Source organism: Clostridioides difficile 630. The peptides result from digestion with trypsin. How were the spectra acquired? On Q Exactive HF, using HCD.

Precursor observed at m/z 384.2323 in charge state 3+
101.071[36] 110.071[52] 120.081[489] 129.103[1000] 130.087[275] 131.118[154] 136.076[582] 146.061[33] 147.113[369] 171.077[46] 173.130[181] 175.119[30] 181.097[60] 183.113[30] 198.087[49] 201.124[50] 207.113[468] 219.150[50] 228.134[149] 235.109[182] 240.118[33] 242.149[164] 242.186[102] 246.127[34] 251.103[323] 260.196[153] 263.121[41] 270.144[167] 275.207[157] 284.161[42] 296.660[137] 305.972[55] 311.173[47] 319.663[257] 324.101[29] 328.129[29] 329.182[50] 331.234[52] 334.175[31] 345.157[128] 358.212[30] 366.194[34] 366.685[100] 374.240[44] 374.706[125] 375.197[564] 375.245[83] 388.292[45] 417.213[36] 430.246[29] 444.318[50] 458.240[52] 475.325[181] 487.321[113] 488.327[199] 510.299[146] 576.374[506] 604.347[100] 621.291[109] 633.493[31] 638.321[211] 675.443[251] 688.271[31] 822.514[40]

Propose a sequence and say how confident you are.
IQSFVTSLKK
ID confidence: 0.99
Competing matches: none found

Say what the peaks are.
101.071 imm Q; 120.081 imm F; 129.103 y1-H2O; 130.087 y1-NH3; 147.113 y1; 242.149 b2; 275.207 y2; 311.173 b3-H2O; 329.182 b3; 334.175 internal SFV; 388.292 y3; 458.240 b4-H2O; 475.325 y4; 510.299 y9-H2O++; 576.374 y5; 675.443 y6; 822.514 y7

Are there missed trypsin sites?
Total missed: 1 (after K9).

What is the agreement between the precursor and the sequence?
Since the calculated m/z is 384.2325, the error works out to -0.6 ppm.